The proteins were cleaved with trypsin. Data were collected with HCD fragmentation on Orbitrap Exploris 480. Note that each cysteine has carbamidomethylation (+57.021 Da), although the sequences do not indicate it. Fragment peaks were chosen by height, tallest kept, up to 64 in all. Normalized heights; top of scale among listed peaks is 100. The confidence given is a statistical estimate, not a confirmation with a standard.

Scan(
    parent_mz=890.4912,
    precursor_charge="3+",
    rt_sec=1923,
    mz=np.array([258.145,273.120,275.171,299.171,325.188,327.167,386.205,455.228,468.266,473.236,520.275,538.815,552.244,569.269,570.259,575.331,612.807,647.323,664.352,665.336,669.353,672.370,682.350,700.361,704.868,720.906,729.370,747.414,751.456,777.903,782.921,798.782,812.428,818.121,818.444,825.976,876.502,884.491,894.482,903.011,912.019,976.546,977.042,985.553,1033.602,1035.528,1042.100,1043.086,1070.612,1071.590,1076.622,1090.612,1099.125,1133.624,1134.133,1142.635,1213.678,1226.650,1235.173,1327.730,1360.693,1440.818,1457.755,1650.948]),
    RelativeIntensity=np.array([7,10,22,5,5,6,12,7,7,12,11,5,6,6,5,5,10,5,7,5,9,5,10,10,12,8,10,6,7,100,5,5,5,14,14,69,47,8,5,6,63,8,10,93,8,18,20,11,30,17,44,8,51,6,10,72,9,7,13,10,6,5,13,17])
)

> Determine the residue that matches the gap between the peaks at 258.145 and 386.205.
Observed 128.060, residue mass 128.059, matched to glutamine (Q).

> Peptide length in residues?
It contains 26 residues.

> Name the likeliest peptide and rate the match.
SLGQSGGLFATPIINHPEVGILGVHR
Conf.: very high, 99%

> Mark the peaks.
[(985.553, "y18²⁺"), (1142.635, "y22²⁺"), (825.976, "y15²⁺"), (912.019, "y17²⁺"), (1099.125, "y21²⁺"), (876.502, "y16²⁺"), (1076.622, "y10"), (1070.612, "y20²⁺"), (1042.100, "y19²⁺"), (1650.948, "y15"), (1235.173, "y24²⁺"), (386.205, "b4"), (473.236, "b5"), (273.120, "internal GQS"), (977.042, "y18-NH3²⁺"), (1327.730, "y12"), (700.361, "b8"), (682.350, "b8-H2O"), (1134.133, "y22-NH3²⁺"), (1213.678, "y11"), (884.491, "prec-H2O³⁺"), (720.906, "y13²⁺"), (1090.612, "y21-NH3²⁺"), (976.546, "y18-H2O²⁺"), (751.456, "y7"), (1226.650, "y24-NH3²⁺"), (455.228, "b5-H2O"), (258.145, "b3"), (468.266, "y4"), (1133.624, "y22-H2O²⁺"), (903.011, "y17-H2O²⁺"), (569.269, "b7-H2O"), (672.370, "a8"), (1440.818, "y13"), (570.259, "b7-NH3"), (575.331, "internal PIINH"), (299.171, "internal LGQ"), (538.815, "y10²⁺")]

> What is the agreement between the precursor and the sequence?
Since the calculated m/z is 890.4889, the error works out to +2.6 ppm.

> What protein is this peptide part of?
Dihydrolipoamide acetyltransferase component of pyruvate dehydrogenase complex (MXAN_4217, Q1D4N1), residues 335 to 360.

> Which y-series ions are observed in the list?
y4, y7, y10, y11, y12, y13, y15, y16, y17, y18, y19, y20, y21, y22 and y24.